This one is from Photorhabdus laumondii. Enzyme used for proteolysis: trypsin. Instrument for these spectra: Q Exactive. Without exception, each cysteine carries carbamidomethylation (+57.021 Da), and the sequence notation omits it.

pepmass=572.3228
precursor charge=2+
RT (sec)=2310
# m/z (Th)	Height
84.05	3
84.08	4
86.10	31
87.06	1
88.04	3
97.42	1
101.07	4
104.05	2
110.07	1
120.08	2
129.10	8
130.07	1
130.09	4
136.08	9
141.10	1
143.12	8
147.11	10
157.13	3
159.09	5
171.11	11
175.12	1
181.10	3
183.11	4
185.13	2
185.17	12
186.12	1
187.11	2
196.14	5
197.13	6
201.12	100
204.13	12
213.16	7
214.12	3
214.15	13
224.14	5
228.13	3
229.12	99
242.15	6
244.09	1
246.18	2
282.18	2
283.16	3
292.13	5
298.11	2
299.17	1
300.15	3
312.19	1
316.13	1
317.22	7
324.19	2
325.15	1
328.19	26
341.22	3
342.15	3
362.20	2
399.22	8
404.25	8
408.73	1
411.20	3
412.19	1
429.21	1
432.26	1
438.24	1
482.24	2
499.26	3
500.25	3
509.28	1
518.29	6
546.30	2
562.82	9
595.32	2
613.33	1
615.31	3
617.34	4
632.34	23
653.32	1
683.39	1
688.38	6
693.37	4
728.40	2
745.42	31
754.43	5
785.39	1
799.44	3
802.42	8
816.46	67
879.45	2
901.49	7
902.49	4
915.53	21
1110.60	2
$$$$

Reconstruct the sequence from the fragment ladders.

The precursor is at m/z 572.3228, its charge is 2+, and its neutral mass is 1142.631 Da.

Reading the y ions from the C-terminus, with water plus a proton (19.018) as the start:
y1 147.11: +128.09 = K
y2 204.13: +57.02 = G
y3 317.22: +113.09 = L/I
y4 404.25: +87.03 = S
y5 518.29: +114.04 = N
y6 632.34: +114.05 = N
y7 745.42: +113.08 = L/I
y8 816.46: +71.04 = A
y9 915.53: +99.07 = V
Gap between the last y ion and the whole peptide (MH+): 228.11 = a gap that may be D + L/I, or E + V, or M + P (this step gives no order)

b ladder, starting at 1.007 for a proton, read from the N-terminus:
b2 229.12: +228.11 = a gap that may be D + L/I, or E + V, or M + P (this step gives no order)
b3 328.19: +99.07 = V
b4 399.22: +71.03 = A

The steps fix [228.11]VALNNSLGK, where a mass stands for residues that they leave open. Leu and Ile weigh the same, so both are written L.

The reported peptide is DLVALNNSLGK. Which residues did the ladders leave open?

The gap of 228.11 is DL, calculated 228.111.
Peptide mass: 1142.630 Da (calculated).

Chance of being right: 0.99
Labelled peaks: 84.08 [immonium K-NH3], 86.10 [immonium L/I], 87.06 [immonium N], 88.04 [a1], 129.10 [y1-H2O], 130.09 [y1-NH3], 143.12 [internal VA-CO], 147.11 [y1], 157.13 [internal AL-CO], 171.11 [internal VA], 185.13 [internal AL], 185.17 [internal LV-CO], 186.12 [y2-H2O], 187.11 [y2-NH3], 201.12 [a2], 204.13 [y2], 213.16 [internal LV], 228.13 [internal LN], 229.12 [b2], 298.11 [internal NNS-H2O], 299.17 [internal ALN], 316.13 [internal NNS], 317.22 [y3], 328.19 [b3], 399.22 [b4], 404.25 [y4], 408.73 [y8++], 429.21 [internal LNNS], 518.29 [y5], 615.31 [y6-NH3], 632.34 [y6], 728.40 [y7-NH3], 745.42 [y7], 799.44 [y8-NH3], 816.46 [y8], 915.53 [y9]